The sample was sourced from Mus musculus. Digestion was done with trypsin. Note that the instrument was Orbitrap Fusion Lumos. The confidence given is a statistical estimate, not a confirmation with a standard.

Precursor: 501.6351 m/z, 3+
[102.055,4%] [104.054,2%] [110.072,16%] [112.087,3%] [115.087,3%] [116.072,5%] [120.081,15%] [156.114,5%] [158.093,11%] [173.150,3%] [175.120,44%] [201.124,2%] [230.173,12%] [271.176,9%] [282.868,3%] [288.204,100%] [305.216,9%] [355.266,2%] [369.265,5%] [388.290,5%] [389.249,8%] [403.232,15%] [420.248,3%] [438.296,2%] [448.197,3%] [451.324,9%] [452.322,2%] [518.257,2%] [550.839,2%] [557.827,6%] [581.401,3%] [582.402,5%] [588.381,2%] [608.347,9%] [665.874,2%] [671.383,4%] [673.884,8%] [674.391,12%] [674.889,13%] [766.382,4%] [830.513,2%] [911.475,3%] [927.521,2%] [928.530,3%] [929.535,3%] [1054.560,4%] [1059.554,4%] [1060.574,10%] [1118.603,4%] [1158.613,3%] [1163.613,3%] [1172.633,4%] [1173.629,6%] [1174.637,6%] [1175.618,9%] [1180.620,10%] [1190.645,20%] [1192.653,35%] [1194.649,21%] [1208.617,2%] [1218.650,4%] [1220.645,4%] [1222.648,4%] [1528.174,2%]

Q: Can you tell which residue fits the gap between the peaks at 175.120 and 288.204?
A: They sit 113.084 apart, and that matches leucine or isoleucine (L/I) (residue mass 113.084).

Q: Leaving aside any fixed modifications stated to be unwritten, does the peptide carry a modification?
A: Yes, it is modified: a TMTpro tag on the N-terminus and a TMTpro tag on K1.

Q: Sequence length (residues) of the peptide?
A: 7 residues in total.

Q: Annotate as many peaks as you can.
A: R-NH3 immonium (112.087); F immonium (120.081); y1-NH3 (158.093); y1 (175.120); y2-NH3 (271.176); y2 (288.204); cleaved tag (305.216); b1^2 (369.265); y3 (403.232); y4 (518.257); b4^2 (550.839); b5^2 (608.347); y6 (766.382)

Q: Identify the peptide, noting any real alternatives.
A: {"(+304.21)-K(+304.21)FTDDLR": 0.98}

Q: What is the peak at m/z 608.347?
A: The ion b5^2 accounts for m/z 608.347: the first 5 residues (KFTDD), charge 2+.

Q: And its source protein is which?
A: IQ motif and SEC7 domain-containing protein 1 (Iqsec1, Q8R0S2), residues 850 to 856.

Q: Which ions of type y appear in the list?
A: y1, y2, y3, y4 and y6.